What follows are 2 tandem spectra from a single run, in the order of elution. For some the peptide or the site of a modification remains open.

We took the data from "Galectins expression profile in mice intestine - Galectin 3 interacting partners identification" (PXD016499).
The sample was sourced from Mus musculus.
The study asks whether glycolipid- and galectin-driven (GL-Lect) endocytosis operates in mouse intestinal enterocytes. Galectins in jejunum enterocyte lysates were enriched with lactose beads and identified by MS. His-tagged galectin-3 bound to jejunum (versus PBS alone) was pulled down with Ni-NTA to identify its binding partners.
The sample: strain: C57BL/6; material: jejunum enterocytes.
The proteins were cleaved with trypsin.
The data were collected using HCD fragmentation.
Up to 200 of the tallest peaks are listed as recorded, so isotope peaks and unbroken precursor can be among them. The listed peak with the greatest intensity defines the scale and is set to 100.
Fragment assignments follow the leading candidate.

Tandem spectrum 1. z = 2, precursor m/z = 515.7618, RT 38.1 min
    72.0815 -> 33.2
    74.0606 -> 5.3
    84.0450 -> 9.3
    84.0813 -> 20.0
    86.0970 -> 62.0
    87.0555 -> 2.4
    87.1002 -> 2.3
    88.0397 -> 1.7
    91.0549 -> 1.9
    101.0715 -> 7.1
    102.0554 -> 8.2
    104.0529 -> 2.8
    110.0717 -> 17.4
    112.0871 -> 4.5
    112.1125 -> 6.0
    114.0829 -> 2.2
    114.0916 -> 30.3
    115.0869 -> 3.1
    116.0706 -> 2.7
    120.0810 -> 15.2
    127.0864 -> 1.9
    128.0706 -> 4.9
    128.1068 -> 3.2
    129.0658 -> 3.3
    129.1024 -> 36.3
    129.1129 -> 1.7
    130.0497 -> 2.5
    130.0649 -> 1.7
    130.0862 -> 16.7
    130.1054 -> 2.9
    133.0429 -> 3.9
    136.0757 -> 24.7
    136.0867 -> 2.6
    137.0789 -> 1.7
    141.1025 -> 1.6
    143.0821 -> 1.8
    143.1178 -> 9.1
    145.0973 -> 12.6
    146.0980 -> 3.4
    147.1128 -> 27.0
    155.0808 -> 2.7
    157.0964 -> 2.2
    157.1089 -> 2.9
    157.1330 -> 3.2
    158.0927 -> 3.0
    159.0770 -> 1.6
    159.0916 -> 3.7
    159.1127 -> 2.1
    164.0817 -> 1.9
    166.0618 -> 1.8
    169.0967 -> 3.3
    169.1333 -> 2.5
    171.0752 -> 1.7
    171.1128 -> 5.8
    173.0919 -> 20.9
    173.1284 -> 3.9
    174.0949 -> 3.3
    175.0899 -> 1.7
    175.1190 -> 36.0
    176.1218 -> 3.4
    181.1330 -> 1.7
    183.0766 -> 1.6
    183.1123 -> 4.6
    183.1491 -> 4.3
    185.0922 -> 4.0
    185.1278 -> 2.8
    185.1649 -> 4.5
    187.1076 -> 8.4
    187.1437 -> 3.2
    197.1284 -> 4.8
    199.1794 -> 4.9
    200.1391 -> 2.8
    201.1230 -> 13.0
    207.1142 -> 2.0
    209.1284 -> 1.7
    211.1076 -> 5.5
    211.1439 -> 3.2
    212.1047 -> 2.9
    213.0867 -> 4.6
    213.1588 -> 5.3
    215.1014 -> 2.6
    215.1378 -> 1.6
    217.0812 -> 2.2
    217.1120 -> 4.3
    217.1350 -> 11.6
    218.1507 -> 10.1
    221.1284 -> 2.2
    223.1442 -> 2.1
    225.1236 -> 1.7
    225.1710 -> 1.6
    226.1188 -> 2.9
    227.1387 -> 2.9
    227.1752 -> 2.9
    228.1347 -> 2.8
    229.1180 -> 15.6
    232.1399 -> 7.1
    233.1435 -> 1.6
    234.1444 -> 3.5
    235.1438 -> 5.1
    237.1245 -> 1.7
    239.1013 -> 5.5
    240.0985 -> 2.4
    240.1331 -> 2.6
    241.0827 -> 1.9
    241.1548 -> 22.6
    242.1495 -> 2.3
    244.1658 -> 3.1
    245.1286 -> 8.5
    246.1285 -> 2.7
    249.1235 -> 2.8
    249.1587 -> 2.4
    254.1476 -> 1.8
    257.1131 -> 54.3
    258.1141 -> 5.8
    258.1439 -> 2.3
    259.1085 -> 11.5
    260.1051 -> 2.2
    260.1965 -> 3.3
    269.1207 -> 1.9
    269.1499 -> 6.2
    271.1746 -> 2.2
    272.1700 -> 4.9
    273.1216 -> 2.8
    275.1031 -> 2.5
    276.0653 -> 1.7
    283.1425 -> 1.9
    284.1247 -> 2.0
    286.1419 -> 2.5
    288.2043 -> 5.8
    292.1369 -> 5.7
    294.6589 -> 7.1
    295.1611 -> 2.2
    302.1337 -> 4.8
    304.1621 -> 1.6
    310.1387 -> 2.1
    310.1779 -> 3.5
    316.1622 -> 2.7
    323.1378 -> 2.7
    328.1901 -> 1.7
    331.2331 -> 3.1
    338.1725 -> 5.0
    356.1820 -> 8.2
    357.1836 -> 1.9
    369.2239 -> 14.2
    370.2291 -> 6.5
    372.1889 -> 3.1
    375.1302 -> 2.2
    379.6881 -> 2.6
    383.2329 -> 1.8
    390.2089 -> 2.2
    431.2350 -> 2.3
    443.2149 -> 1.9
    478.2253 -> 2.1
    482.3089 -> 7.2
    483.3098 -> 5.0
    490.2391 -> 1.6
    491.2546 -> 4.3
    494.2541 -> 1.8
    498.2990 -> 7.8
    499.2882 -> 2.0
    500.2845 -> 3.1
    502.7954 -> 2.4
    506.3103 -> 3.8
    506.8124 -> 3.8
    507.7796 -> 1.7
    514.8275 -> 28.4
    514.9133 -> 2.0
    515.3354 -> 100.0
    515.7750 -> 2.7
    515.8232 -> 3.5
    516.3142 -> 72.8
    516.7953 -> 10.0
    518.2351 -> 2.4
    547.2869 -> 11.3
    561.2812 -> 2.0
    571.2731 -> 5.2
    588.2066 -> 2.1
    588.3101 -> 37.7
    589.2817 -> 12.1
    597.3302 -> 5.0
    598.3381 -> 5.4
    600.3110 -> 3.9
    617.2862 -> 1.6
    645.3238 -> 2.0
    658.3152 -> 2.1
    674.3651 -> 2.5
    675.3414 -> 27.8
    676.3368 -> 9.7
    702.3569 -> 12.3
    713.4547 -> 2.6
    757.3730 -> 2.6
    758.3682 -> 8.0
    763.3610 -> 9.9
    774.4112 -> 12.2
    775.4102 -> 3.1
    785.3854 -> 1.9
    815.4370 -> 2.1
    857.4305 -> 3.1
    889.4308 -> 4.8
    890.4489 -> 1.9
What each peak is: 257.1131 is b(2); 588.3101 is y(5); 175.1190 is y(1); 72.0815 is immonium V; 114.0916 is a(1); 675.3414 is y(6); 229.1180 is a(2); 774.4112 is y(7); 84.0450 is immonium Q-NH3; 356.1820 is b(3); 294.6589 is y(5)²⁺; 101.0715 is immonium Q; 258.1141 is b(2) isotope; 239.1013 is b(2)-H2O; 74.0606 is immonium T; 338.1725 is y(6)²⁺; 889.4308 is y(8); 302.1337 is int. DVS; 112.0871 is immonium R-NH3; 491.2546 is y(4); 176.1218 is y(1) isotope; 775.4102 is y(7) isotope; 158.0927 is y(1)-NH3; 157.1089 is y(1)-H2O; 286.1419 is y(5)-NH3²⁺; 390.2089 is y(3); 295.1611 is y(5)²⁺ isotope; 658.3152 is y(6)-NH3; 284.1247 is int. DVS-H2O; 443.2149 is b(4); 357.1836 is b(3) isotope; 237.1245 is y(4)-H2O²⁺; 129.1129 is immonium R; 88.0397 is immonium D; 328.1901 is a(3)
Best match: [+42.0106]-VDVSPTSQR (confidence 85%)
Mods: acetylation on the N-terminus
Theoretical neutral mass: 1029.5091 Da
Matched intensity: 25%
Backbone bonds with an ion: 7 of 8
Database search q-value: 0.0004
Organism: Mus musculus
Precursor neutral mass: 1029.509 Da
Order taken from the database: S7-Q8

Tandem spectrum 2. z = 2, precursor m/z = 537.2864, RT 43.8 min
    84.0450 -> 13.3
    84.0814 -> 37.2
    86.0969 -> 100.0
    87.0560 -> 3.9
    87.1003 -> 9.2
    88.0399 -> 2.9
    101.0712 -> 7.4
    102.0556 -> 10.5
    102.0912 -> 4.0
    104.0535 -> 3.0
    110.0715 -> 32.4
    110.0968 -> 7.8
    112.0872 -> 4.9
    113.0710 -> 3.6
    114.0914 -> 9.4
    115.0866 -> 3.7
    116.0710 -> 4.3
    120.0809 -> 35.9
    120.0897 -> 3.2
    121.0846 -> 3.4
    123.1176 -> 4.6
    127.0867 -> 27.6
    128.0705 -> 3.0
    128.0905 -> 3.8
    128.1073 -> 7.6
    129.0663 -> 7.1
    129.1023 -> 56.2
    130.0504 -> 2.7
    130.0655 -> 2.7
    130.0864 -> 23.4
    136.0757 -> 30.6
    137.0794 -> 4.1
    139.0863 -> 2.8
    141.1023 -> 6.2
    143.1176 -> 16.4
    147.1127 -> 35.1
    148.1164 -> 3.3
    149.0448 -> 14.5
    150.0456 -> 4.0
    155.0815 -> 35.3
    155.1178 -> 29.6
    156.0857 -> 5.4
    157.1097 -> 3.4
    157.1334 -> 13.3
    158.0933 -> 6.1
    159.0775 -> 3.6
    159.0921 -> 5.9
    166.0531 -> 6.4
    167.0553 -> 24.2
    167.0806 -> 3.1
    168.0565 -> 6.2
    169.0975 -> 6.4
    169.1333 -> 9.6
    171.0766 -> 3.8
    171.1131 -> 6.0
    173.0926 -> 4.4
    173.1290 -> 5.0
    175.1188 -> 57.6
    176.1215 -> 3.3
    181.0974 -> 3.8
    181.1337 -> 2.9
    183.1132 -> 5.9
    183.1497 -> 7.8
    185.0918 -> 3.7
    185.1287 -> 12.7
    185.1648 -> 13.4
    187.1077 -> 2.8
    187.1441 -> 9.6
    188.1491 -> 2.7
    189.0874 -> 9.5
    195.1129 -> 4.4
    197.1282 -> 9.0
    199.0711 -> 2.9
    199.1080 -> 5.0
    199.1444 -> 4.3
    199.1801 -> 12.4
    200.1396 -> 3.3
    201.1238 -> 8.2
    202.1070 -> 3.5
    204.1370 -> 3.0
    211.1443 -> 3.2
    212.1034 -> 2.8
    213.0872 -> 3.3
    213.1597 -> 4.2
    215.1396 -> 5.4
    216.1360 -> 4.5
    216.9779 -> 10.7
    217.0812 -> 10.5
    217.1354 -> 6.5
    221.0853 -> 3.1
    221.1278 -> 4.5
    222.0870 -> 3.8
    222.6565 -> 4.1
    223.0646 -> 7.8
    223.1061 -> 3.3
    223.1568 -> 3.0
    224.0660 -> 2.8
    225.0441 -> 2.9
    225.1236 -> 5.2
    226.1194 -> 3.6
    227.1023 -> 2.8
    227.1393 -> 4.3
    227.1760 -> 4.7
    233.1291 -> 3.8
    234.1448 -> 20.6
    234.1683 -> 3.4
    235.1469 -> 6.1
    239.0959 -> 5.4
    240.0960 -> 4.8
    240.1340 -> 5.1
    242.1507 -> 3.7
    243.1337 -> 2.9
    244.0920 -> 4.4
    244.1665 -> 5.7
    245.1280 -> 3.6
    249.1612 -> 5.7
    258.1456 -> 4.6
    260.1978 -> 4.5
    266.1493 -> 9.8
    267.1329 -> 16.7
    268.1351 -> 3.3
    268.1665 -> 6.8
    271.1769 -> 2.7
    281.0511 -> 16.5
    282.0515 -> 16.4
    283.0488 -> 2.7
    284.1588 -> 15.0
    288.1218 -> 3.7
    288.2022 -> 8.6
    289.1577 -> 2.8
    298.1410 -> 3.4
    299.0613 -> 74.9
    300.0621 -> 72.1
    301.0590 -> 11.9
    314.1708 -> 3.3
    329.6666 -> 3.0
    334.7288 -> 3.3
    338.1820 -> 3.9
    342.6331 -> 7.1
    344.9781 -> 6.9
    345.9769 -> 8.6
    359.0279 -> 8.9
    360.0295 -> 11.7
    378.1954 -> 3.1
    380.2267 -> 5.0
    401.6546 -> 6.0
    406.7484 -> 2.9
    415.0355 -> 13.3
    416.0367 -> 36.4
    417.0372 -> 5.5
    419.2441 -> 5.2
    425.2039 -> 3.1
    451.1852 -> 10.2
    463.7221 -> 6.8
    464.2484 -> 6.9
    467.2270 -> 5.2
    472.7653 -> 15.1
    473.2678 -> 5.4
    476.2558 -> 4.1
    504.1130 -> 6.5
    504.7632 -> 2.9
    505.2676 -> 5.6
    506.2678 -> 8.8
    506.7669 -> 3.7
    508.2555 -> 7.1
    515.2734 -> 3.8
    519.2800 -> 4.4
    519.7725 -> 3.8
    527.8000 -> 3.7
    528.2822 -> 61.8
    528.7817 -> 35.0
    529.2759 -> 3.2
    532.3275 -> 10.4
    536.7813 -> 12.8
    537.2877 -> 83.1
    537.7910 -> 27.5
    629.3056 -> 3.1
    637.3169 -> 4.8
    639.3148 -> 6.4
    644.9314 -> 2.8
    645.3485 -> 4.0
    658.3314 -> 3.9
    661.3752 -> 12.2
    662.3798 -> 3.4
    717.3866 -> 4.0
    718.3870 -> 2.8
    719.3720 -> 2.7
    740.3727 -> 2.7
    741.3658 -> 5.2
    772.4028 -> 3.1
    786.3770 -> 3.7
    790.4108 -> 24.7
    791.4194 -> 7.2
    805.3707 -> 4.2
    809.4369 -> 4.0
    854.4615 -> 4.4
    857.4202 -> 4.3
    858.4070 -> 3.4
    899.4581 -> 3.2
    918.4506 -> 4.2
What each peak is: no ion series assigned
Best match: not identified
Precursor neutral mass: 1072.558 Da